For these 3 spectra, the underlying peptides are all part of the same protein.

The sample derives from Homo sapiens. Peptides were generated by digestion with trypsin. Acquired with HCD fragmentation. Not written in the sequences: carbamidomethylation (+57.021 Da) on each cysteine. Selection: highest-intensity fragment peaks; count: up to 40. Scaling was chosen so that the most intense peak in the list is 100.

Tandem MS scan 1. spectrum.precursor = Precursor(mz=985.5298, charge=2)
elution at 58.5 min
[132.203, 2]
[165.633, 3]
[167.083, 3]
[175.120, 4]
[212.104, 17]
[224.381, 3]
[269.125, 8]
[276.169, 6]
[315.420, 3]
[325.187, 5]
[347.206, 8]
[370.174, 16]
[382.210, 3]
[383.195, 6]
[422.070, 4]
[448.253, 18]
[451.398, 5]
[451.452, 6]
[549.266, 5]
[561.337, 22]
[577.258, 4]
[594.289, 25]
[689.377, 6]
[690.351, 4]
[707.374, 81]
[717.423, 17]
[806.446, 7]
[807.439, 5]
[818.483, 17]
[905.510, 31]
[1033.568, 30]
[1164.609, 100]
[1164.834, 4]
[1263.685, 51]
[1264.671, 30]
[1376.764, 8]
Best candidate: [Gln->pyro-Glu]-QLTGPNLVMQSTGVLTATR
Conf.: very high
Lower-ranked matches: none in contention
Peak identities:
175.120 y1
276.169 y2
347.206 y3
448.253 y4
561.337 y5
717.423 y7
818.483 y8
905.510 y9
1033.568 y10
1164.609 y11
1263.685 y12
1376.764 y13
383.195 b4
594.289 b6
707.374 b7
806.446 b8
577.258 b6-NH3
690.351 b7-NH3
212.104 int(PN)
269.125 int(GPN)
325.187 int(PNL)
370.174 int(TGPN)
382.210 int(GPNL)

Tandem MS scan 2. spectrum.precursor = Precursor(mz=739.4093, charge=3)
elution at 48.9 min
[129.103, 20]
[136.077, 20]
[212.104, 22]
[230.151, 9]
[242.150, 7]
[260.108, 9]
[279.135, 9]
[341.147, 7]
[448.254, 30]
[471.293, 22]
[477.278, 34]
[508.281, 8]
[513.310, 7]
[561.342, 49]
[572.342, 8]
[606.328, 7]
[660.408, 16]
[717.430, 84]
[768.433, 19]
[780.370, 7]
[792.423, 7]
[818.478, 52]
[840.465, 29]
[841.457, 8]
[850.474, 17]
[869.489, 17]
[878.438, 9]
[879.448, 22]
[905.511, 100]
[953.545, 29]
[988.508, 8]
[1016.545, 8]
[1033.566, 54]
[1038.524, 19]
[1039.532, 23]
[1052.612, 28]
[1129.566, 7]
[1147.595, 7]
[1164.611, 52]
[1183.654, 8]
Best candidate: TKQLTGPNLVMQSTGVLTATR
Conf.: very high
Lower-ranked matches: none in contention
Peak identities:
448.254 y4
561.342 y5
660.408 y6
717.430 y7
818.478 y8
905.511 y9
1033.566 y10
1164.611 y11
230.151 b2
471.293 b4
572.342 b5
840.465 b8
953.545 b9
477.278 b9 2+
1052.612 b10
1183.654 b11
1016.545 y10-NH3
508.281 y10-H2O 2+
1147.595 y11-NH3
212.104 int(PN)
242.150 int(QL)
260.108 int(MQ)

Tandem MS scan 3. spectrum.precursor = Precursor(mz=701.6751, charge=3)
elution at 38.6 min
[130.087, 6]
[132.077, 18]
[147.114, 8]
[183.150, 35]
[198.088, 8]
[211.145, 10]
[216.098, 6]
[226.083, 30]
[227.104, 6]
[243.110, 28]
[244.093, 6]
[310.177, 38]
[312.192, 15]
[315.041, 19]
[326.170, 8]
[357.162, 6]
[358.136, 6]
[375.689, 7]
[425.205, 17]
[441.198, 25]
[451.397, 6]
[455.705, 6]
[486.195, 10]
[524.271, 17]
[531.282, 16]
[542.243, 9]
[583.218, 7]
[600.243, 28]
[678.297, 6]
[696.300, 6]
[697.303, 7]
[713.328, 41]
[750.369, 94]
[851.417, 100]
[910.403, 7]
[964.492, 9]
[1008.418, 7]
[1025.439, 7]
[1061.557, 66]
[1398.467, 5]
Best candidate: NQNENINTNPITPEVDYK
Conf.: very high
Lower-ranked matches: none in contention
Peak identities:
147.114 y1
310.177 y2
425.205 y3
524.271 y4
750.369 y6
375.689 y6 2+
851.417 y7
964.492 y8
1061.557 y9
531.282 y9 2+
243.110 b2
486.195 b4
600.243 b5
713.328 b6
130.087 y1-NH3
226.083 b2-NH3
583.218 b5-NH3
696.300 b6-NH3
910.403 b8-H2O
1025.439 b9-NH3
183.150 int(PI-CO)
198.088 int(NT-H2O)
211.145 int(PI)
216.098 int(NT)
227.104 int(PE)
244.093 int(NE)
312.192 int(PIT)
326.170 int(PEV)
358.136 int(NEN)
441.198 int(PEVD)

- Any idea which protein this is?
  Protein EVI2A (EVI2A, P22794).

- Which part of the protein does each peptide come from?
  NQNENINTNPITPEVDYK (54-71), TKQLTGPNLVMQSTGVLTATR (199-219), QLTGPNLVMQSTGVLTATR (201-219).

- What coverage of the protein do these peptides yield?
  39 of 236 residues covered (17%).